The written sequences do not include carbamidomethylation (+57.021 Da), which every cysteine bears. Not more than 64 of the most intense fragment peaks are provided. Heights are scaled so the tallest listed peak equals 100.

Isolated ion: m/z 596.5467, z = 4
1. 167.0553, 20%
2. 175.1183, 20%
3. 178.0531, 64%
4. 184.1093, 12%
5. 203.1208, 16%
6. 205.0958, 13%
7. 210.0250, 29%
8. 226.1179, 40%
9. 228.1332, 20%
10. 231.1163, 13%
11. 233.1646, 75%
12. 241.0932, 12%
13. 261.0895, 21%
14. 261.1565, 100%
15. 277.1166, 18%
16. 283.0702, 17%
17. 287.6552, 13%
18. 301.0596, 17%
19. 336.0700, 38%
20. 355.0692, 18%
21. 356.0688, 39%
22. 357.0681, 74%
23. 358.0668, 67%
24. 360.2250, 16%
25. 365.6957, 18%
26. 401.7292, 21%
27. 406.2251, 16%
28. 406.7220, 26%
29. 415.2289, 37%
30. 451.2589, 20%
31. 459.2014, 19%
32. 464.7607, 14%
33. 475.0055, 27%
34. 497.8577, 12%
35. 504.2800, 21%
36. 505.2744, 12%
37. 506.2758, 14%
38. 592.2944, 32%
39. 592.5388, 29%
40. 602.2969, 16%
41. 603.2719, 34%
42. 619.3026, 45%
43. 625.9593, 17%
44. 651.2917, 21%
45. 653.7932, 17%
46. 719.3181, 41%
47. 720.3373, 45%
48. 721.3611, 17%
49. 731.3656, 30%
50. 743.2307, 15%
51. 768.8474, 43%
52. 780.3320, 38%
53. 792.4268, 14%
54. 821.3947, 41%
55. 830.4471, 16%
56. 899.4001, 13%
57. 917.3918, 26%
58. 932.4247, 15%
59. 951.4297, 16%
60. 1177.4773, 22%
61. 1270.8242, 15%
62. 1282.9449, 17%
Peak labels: y2 = 261.1565; y3 = 360.2250; y5 = 651.2917; y6 = 780.3320; y7 = 917.3918; y7++ = 459.2014; y10++ = 653.7932; y11++ = 719.3181; y12++ = 768.8474; b4 = 505.2744; b5-H2O = 602.2969; b5-NH3 = 603.2719; b6-NH3 = 731.3656; b6-H2O++ = 365.6957; b7-NH3 = 830.4471; b7-H2O++ = 415.2289; b8-H2O++ = 464.7607; p-NH3++++ = 592.2944
Proposed peptide: QTKFDKVVMEFLHECMVNK
Probability correct: 0.99
Not ruled out: none in contention
Share of listed intensity explained: 32%
Backbone bonds with an ion: 9 of 18
Protein match: DBIRD complex subunit ZNF326 (ZNF326, Q5BKZ1)
Residues the ladder does not order: Q1-F4, D5-V7, E10-L12, C15-M16, N18-K19

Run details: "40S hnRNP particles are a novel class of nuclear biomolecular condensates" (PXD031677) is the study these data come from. Biological source: Homo sapiens. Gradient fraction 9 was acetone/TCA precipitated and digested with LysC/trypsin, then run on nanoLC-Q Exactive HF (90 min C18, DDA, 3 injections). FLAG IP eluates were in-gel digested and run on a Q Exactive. The proteins underwent trypsin digestion.